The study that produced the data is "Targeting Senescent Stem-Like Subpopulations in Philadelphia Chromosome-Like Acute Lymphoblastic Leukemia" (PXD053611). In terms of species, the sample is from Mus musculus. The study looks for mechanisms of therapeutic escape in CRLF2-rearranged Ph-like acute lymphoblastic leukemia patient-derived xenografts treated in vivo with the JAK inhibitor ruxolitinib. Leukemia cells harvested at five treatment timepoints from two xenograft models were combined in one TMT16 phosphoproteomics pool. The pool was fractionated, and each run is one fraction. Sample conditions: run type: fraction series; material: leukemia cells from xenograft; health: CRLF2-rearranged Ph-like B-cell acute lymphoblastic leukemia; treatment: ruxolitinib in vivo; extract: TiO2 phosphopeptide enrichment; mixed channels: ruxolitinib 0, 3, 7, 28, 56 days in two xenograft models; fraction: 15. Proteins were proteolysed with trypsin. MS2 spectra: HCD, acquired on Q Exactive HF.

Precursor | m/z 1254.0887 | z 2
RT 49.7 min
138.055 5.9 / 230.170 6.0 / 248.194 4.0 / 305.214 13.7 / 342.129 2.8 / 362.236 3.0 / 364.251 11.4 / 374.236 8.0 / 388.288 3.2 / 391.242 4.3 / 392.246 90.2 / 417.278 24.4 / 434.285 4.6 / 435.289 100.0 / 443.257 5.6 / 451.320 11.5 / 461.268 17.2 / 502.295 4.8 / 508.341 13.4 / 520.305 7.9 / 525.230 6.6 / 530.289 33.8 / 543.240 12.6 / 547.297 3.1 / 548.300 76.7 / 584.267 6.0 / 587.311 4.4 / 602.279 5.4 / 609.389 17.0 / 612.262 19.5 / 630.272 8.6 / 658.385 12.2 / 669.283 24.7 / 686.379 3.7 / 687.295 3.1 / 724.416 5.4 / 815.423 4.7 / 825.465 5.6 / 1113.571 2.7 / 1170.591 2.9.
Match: [TMTpro]-SC[Trioxidation]SGVEFSTSGSSNTDTGK[TMTpro]
Estimated confidence: fairly high
Not ruled out: -
Monoisotopic mass: 2506.1626 Da
Error: +0.1 ppm
Precursor neutral mass: 2506.163 Da
Order not fixed by the main ion series: V5-S10, S12-N14
Assigned peaks:
  305.214 whole tag
  364.251 a1
  392.246 b1
  451.320 y1
  508.341 y2
  525.230 b2-H2O
  543.240 b2
  602.279 a3
  609.389 y3
  612.262 b3-H2O
  630.272 b3
  669.283 b4-H2O
  687.295 b4
  724.416 y4
  825.465 y5
  1113.571 y8
  1170.591 y9